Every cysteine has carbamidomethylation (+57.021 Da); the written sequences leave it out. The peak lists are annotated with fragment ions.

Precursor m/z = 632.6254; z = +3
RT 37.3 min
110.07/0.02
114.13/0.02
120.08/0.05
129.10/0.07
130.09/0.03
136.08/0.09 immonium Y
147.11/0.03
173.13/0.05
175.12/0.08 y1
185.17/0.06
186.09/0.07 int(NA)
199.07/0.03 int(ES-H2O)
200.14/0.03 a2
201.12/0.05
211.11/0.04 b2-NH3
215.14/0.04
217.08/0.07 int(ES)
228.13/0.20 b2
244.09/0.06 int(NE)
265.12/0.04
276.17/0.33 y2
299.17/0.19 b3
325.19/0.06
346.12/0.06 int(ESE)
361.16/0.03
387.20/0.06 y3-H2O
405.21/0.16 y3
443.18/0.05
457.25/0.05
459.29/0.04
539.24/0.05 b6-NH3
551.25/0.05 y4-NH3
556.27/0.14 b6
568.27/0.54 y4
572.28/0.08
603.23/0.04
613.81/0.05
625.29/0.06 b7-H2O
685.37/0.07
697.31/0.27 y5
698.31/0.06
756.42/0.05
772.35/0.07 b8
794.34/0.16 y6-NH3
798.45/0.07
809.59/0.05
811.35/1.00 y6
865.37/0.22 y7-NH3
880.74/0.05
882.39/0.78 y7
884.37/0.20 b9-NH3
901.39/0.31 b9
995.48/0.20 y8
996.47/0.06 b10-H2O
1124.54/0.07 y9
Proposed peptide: INAAGESEELANEYETR (99%)
Modified residues: none
Elemental formula: C78H122N22O33
Intensity explained: 82%
Neutral mass: 1894.854 Da
Residues the ladder does not order: I1-N2, A4-E6, S7-E8

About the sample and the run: Organism of origin: Homo sapiens. Method used for fragmentation: HCD.